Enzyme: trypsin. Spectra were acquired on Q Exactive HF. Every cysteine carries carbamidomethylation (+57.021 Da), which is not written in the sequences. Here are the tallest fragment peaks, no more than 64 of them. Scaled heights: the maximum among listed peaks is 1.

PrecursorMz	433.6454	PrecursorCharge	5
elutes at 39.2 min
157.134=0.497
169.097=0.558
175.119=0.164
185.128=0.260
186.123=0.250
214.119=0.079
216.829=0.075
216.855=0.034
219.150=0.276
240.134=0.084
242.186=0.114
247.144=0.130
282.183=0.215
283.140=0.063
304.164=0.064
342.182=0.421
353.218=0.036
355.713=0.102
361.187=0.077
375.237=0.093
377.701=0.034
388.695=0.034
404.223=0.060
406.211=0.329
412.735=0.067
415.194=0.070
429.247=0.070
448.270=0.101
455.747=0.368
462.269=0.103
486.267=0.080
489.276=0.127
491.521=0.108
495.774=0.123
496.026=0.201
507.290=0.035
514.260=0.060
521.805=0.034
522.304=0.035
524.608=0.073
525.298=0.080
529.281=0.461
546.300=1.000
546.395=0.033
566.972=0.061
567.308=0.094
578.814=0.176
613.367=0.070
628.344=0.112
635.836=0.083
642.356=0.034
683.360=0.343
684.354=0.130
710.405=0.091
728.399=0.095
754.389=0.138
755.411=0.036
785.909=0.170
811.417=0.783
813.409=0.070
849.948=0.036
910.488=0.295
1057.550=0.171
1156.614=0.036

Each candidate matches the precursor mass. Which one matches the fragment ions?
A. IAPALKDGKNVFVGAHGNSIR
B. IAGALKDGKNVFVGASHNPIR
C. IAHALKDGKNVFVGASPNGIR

Answer: A (IAPALKDGKNVFVGAHGNSIR).

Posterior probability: 0.99
Peaks accounted for: 157.134: a2, 169.097: internal-AP, 175.119: y1, 185.128: b2, 186.123: internal-GK, 214.119: internal-NV, 219.150: internal-VF-CO, 240.134: internal-APA, 242.186: internal-LK, 247.144: internal-VF, 282.183: b3, 304.164: y9+++, 342.182: y6++, 353.218: b4, 361.187: internal-NVF, 375.237: y3, 377.701: y7++, 406.211: y8++, 415.194: internal-DGKN, 429.247: internal-KDGK, 455.747: y9++, 489.276: y4, 529.281: y10++, 546.300: y5, 566.972: y16+++, 567.308: y16+++ isotope, 578.814: y11++, 628.344: y18+++, 635.836: y12++, 683.360: y6, 728.399: y14++, 754.389: y7, 785.909: y15++, 811.417: y8, 849.948: y16++, 910.488: y9, 1057.550: y10, 1156.614: y11